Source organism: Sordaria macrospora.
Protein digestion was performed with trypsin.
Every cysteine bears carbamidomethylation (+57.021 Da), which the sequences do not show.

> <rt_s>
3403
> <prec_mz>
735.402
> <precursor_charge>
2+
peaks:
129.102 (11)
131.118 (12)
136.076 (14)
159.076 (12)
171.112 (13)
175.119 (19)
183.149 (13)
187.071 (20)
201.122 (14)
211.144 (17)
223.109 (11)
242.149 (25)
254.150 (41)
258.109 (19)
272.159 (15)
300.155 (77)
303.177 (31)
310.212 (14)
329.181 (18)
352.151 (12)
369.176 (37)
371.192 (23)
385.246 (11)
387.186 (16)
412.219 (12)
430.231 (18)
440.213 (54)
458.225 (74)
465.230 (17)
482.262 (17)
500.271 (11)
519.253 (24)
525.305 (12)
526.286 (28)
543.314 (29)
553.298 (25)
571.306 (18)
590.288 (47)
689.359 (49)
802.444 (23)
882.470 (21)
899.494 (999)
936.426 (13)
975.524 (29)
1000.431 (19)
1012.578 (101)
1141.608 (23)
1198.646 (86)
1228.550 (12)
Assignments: 159.076 (b2), 171.112 (LG internal), 175.119 (y1), 183.149 (IP-CO internal), 187.071 (GE internal), 201.122 (SL internal), 211.144 (IP internal), 254.150 (b3-H2O), 258.109 (EQ internal), 272.159 (b3), 300.155 (LGE internal), 303.177 (y2), 310.212 (PIV internal), 329.181 (b4), 387.186 (SLGE internal), 430.231 (a5), 440.213 (b5-H2O), 458.225 (b5), 519.253 (y4), 543.314 (a6), 553.298 (b6-H2O), 571.306 (b6), 590.288 (y5), 689.359 (y6), 802.444 (y7), 882.470 (y8-NH3), 899.494 (y8), 1012.578 (y9), 1141.608 (y10), 1198.646 (y11)
Peptide: ASLGEIPIVASEQR
Est. probability: 99%
Chemical formula: C63H108N18O22 | Species: Sordaria macrospora | Residues the ladder does not order: A1-S2, S11-E12